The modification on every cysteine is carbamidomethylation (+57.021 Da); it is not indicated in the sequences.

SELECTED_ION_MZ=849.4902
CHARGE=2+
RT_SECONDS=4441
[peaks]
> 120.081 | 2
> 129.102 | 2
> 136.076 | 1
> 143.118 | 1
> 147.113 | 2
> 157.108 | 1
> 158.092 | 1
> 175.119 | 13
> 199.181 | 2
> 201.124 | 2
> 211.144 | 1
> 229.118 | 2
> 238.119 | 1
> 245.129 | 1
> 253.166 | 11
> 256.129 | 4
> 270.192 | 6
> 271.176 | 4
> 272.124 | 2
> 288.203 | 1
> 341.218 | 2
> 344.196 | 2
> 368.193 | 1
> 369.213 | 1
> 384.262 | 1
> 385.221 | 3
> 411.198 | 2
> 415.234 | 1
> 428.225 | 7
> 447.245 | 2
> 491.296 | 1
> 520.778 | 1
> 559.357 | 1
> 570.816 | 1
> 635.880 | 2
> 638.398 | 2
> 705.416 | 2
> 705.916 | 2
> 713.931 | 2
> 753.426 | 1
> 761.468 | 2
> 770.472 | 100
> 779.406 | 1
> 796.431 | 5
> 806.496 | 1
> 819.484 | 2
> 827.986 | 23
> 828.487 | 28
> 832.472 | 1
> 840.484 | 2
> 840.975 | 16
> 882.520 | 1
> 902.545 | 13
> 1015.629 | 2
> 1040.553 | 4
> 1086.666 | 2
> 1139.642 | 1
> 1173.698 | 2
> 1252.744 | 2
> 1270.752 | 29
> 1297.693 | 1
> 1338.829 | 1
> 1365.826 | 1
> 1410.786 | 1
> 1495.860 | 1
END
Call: [Carbamyl]-DLRPSALPFVASLIR - almost certain, 99%
Mods: carbamylation on the N-terminus
Theoretical neutral mass: 1696.9624 Da
Mass error: +2.0 ppm
Order taken from the database: A11-S12
Ions assigned:
120.081	Imm-F
157.108	y(1)-H2O
158.092	y(1)-NH3
175.119	y(1)
201.124	int SL
211.144	int LP
238.119	int PSA-H2O
245.129	int PF
256.129	int PSA
270.192	y(2)-H2O
271.176	y(2)-NH3
272.124	b(2)
288.203	y(2)
344.196	int PFV
369.213	int PSAL
384.262	y(3)-NH3
411.198	b(3)-NH3
415.234	int PFVA
428.225	b(3)
447.245	b(8) 2+
520.778	b(9) 2+
559.357	y(5)
635.880	y(12) 2+
705.416	y(13)-NH3 2+
705.916	y(13)-NH3 2+ isotope
713.931	y(13) 2+
753.426	b(14)-H2O 2+
761.468	y(14)-H2O 2+
770.472	y(14) 2+
779.406	b(7)-NH3
796.431	b(7)
840.484	precursor-H2O 2+
840.975	precursor-NH3 2+
902.545	y(8)
1015.629	y(9)
1040.553	b(9)
1086.666	y(10)
1173.698	y(11)
1252.744	y(12)-H2O
1270.752	y(12)
1297.693	b(12)
1410.786	b(13)

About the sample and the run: Sample source (organism): Homo sapiens. Conditions of this sample: clinical group: histologically normal; time: adult; material: CD4+ T cells; extract: basic reversed-phase peptide fractionation; method: basic reversed-phase fractionation, LTQ Orbitrap Elite; fraction: 03. Peptides were produced with trypsin as the protease. Spectra were acquired by HCD fragmentation.